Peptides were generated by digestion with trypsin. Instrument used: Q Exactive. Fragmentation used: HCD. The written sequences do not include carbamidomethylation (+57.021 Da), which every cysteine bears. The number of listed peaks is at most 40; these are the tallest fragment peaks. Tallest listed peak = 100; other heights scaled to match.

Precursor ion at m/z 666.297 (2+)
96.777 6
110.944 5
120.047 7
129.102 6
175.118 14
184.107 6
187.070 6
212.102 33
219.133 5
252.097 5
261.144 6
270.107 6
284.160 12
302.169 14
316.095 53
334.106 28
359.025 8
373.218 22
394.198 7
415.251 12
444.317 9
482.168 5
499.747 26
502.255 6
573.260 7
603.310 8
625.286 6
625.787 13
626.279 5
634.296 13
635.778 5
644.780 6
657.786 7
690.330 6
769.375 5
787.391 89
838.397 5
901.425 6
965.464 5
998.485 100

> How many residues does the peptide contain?
The peptide is 12 residues long.

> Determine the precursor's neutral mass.
Evaluating 2 × (m/z − 1.00728) gives 1330.579 Da.

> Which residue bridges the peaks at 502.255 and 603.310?
The separation is 101.055, consistent with threonine (T) at residue mass 101.048.

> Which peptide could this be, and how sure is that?
EGM(ox)PNPSTEPTR, high, 99%

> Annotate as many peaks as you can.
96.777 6 ?
110.944 5 ?
120.047 7 ?
129.102 6 ?
175.118 14 y1
184.107 6 internal-PN-CO
187.070 6 b2
212.102 33 internal-PN
219.133 5 ?
252.097 5 ?
261.144 6 ?
270.107 6 b3-CH4SO
284.160 12 ?
302.169 14 ?
316.095 53 b3-H2O
334.106 28 b3
359.025 8 ?
373.218 22 y3
394.198 7 y7++
415.251 12 ?
444.317 9 ?
482.168 5 ?
499.747 26 y9++
502.255 6 y4
573.260 7 y10++
603.310 8 y5
625.286 6 ?
625.787 13 ?
626.279 5 internal-PNPSTE
634.296 13 p-CH4SO++
635.778 5 ?
644.780 6 ?
657.786 7 p-NH3++
690.330 6 y6
769.375 5 y7-H2O
787.391 89 y7
838.397 5 ?
901.425 6 y8
965.464 5 ?
998.485 100 y9

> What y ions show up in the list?
y1, y3, y4, y5, y6, y7, y8, y9 and y10.

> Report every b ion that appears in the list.
b2 and b3.

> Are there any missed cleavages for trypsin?
It has none.